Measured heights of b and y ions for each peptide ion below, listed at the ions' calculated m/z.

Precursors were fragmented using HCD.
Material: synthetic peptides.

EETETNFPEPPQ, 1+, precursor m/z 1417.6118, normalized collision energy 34
147.076 4 y1
244.129 29 y2
259.092 1 b2
341.182 100 y3
360.140 1 b3
489.183 1 b4
567.277 3 y5
704.273 2 b6
714.346 3 y6
851.342 2 b7

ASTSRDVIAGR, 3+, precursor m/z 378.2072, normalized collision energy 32
159.076 15 b2
175.119 58 y1
232.140 16 y2
303.178 76 y3
393.733 3 y7++
415.722 3 b8++
416.262 34 y4
437.249 34 y8++
487.773 91 y9++
515.330 19 y5
531.289 100 y10++
618.284 21 b6
630.357 19 y6
717.353 12 b7

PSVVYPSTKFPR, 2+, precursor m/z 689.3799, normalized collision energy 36
175.119 7 y1
185.092 29 b2
272.172 7 y2
284.160 44 b3
368.211 2 y6++
383.229 16 b4
416.737 9 y7++
419.240 5 y3
498.269 2 y8++
547.335 1 y4
648.383 2 y5
735.415 7 y6
832.468 100 y7
995.531 56 y8
1094.599 30 y9
1193.668 7 y10
1280.700 10 y11

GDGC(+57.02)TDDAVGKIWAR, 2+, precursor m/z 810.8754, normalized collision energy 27
173.056 2 b2
175.119 18 y1
230.077 3 b3
246.156 14 y2
390.108 7 b4
432.235 32 y3
450.774 2 y8++
491.155 4 b5
508.288 5 y9++
545.319 32 y4
565.801 4 y10++
606.182 6 b6
616.325 17 y11++
673.414 10 y5
696.340 12 y12++
721.209 9 b7
724.851 100 y13++
730.436 87 y6
782.365 7 y14++
792.246 8 b8
829.504 35 y7
891.315 11 b9
900.541 43 y8
1015.568 32 y9
1076.431 4 b11
1130.595 36 y10
1189.515 14 b12
1231.643 38 y11
1375.595 3 b13
1446.632 4 b14

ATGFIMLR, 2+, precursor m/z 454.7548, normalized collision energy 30
173.092 20 b2
175.119 11 y1
230.114 1 b3
266.667 2 y4++
288.203 7 y2
340.202 2 y5++
377.182 2 b4
419.243 37 y3
532.328 50 y4
679.396 19 y5
736.417 100 y6
837.465 6 y7

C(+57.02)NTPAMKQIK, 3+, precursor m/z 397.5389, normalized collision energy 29
147.113 35 y1
258.679 6 y4++
260.197 10 y2
275.081 19 b2
324.199 10 y5++
359.718 13 y6++
376.129 19 b3
388.255 14 y3
408.244 100 y7++
458.768 21 y8++
516.350 31 y4
544.218 3 b5
647.391 32 y5
718.428 31 y6
815.481 36 y7

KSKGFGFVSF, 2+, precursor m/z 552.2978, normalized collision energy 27
166.086 36 y1
216.134 3 b2
253.118 100 y2
344.229 5 b3
352.187 5 y3
376.708 6 b7++
401.251 2 b4
426.242 17 b8++
469.758 22 b9++
548.319 7 b5
605.341 4 b6
752.409 28 b7
760.366 2 y7
851.477 86 b8
888.461 3 y8
938.509 21 b9
975.493 13 y9

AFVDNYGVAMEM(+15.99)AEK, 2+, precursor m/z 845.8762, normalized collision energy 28
147.113 8 y1
219.113 57 b2
318.181 10 b3
347.193 4 y3
433.208 4 b4
494.228 9 y4
547.251 3 b5
623.271 12 y5
710.314 14 b6
754.311 22 y6
825.348 61 y7
924.417 14 y8
981.438 100 y9
1144.501 30 y10
1258.544 17 y11
1373.571 33 y12
1472.640 9 y13

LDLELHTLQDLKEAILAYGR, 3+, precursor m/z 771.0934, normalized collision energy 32
175.119 15 y1
229.118 35 b2
232.140 10 y2
342.202 25 b3
395.204 15 y3
466.241 60 y4
471.245 30 b4
510.795 30 y9++
567.338 35 y10++
579.325 80 y5
589.806 10 b10++
692.409 45 y6
710.396 10 b12++
721.388 20 b6
745.422 30 y13++
763.446 70 y7
774.917 25 b13++
795.946 45 y14++
810.436 20 b14++
822.436 20 b7
864.476 70 y15++
866.978 30 b15++
892.489 100 y8
921.018 35 y16++
935.520 10 b8
985.539 30 y17++
1020.584 40 y9
1040.570 10 b18++
1042.081 15 y18++
1063.578 15 b9
1133.668 15 y10
1178.605 35 b10
1248.695 15 y11
1291.689 20 b11

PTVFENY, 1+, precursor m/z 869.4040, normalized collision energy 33
182.081 12 y1
199.108 75 b2
296.124 43 y2
298.176 100 b3
425.167 8 y3
445.245 40 b4
572.235 14 y4
574.287 39 b5
671.304 13 y5
688.330 13 b6

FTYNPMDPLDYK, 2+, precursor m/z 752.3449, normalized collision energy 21
147.113 5 y1
249.123 21 b2
310.176 15 y2
412.187 4 b3
425.203 5 y3
489.734 13 y8++
526.230 32 b4
546.755 7 y9++
623.282 2 b5
628.287 21 y10++
635.340 23 y5
678.811 3 y11++
750.367 7 y6
754.323 3 b6
869.350 10 b7
881.407 4 y7
978.460 100 y8
1079.487 2 b9
1092.503 28 y9
1194.514 5 b10
1255.566 18 y10
1356.614 2 y11
1357.577 3 b11

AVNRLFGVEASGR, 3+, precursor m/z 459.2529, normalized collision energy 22
160.090 1 y3++
171.113 12 b2
175.119 2 y1
195.608 1 y4++
221.132 1 b4++
232.140 8 y2
260.130 4 y5++
277.674 2 b5++
309.664 5 y6++
319.172 22 y3
351.208 3 b6++
379.719 8 b7++
390.210 50 y4
411.709 2 y8++
429.253 9 b8++
441.257 4 b4
493.775 10 b9++
519.252 80 y5
546.301 2 y10++
554.341 11 b5
603.323 100 y11++
618.321 5 y6
652.857 5 y12++
675.342 22 y7
701.409 14 b6
758.431 49 b7
822.410 3 y8
857.499 22 b8
986.542 3 b9

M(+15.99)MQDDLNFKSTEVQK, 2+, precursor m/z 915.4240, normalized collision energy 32
147.113 35 y1
275.171 68 y2
279.083 56 b2
374.240 44 y3
407.142 63 b3
503.282 23 y4
522.169 28 b4
604.330 25 y5
637.196 47 b5
654.843 6 y11++
691.362 100 y6
750.280 10 b6
776.386 38 y13++
819.457 64 y7
841.906 19 y14++
864.323 9 b7
966.525 51 y8
1011.391 21 b8
1080.568 63 y9
1193.652 49 y10
1308.679 25 y11
1423.706 44 y12
1551.765 7 y13

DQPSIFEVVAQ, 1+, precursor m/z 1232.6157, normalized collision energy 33
147.076 63 y1
218.114 25 y2
244.093 100 b2
341.146 17 b3
428.178 25 b4
541.262 37 b5
688.330 42 b6
817.373 42 b7
916.441 37 b8